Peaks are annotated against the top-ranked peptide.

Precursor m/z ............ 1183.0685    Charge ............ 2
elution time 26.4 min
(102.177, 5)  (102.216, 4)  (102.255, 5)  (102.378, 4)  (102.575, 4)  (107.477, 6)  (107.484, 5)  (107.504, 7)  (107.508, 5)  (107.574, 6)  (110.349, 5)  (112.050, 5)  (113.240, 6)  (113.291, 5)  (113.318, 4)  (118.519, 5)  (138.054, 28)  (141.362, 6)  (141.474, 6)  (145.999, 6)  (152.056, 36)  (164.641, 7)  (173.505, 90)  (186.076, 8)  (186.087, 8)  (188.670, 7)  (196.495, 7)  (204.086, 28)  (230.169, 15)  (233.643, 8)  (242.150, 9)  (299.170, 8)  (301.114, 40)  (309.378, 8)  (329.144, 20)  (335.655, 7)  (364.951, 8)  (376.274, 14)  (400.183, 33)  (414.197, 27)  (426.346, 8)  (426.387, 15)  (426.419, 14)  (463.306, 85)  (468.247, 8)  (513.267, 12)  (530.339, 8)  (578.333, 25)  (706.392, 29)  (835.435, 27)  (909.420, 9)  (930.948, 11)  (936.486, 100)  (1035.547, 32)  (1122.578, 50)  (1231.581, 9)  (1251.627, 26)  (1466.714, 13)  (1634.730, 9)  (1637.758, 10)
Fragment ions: 376.274 [y1], 463.306 [y2], 578.333 [y3], 706.392 [y4], 835.435 [y5], 936.486 [y6], 1035.547 [y7], 1122.578 [y8], 1251.627 [y9], 1466.714 [y11], 1637.758 [y13], 329.144 [b3], 400.183 [b4], 513.267 [b5], 186.087 [int(NA)], 242.150 [int(LQ)], 299.170 [int(NAL)], 301.114 [int(DNA)], 414.197 [int(DNAL)], 230.169 [intact tag]
Candidate: VDNALQSGNSQESVTEQDSK(tmt)
Confidence in the match: 0.99
Elemental formula: C92[13C]4H158N27[15N]O41; Monoisotopic mass: 2364.1244 Da; Precursor neutral mass: 2364.122 Da; Residues whose order the peaks leave open: V1-N3, Q6-S7, G8-N9, S10-Q11

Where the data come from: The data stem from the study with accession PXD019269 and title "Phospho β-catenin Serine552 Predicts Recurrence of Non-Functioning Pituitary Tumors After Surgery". This sample is of Homo sapiens origin. Recorded for this sample: material: pituitary tumour tissue; clinical group: non-functioning pituitary tumour; extract: TiO2 phosphopeptide enrichment; tmt channels: non-invasive/non-recurrent (126), invasive (127, 129), recurrent (130); fraction: bRPLC fraction 2. Enzymatic digestion was performed using trypsin. Acquisition: HCD on LTQ Orbitrap.